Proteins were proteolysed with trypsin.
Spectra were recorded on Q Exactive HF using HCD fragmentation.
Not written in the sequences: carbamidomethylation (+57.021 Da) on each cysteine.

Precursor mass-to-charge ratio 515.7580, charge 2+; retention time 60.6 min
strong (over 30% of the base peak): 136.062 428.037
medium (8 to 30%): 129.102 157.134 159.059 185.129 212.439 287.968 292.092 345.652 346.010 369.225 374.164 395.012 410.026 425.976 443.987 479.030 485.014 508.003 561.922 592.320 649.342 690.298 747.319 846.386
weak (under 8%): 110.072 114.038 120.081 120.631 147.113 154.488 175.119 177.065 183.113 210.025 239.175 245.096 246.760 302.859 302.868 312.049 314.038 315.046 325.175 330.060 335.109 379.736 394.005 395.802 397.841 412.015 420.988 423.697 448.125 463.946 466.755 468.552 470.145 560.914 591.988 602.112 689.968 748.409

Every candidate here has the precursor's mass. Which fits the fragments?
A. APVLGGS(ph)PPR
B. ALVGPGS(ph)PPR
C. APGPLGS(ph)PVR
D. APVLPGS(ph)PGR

Answer: B
Counting the matched b and y ions gives 2 for A, 9 for B, 1 for C and 1 for D.

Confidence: 99%
Fragment matches:
185.129 → b2
345.652 → y6++
649.342 → y7-H3PO4
369.225 → y3
157.134 → a2
374.164 → y7++
846.386 → y8
747.319 → y7
592.320 → y6-H3PO4
690.298 → y6
748.409 → y8-H3PO4
175.119 → y1
423.697 → y8++
325.175 → y7-H3PO4++